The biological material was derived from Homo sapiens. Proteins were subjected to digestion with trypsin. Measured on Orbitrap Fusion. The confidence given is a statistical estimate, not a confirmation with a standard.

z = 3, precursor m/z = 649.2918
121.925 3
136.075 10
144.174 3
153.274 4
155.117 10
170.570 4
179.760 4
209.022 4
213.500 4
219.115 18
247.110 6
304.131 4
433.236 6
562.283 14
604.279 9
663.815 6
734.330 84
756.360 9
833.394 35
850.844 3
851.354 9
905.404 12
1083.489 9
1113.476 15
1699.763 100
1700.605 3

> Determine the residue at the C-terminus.
Lysine [K].

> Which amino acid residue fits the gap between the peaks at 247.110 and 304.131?
That is a gap of 57.021, so it matches glycine (G) (residue mass 57.021).

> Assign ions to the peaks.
{"136.075": "Imm-Y", "219.115": "a2+", "247.110": "b2+", "304.131": "b3+", "433.236": "y4+", "562.283": "y5+", "663.815": "y12++", "734.330": "y7+", "756.360": "y14++", "833.394": "y8+", "1083.489": "y10+", "1113.476": "b10+", "1699.763": "y16+"}

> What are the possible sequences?
M[Oxidation]VGMGQKDSYVGDEAQSK (0.99)

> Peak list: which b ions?
b2, b3 and b10.

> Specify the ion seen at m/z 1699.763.
m/z 1699.763 is identified as y16+, representing the last 16 residues (GMGQKDSYVGDEAQSK), charge 1+.

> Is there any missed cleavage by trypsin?
Total missed: 1 (after K7).

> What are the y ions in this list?
y4, y5, y7, y8, y10, y12, y14 and y16.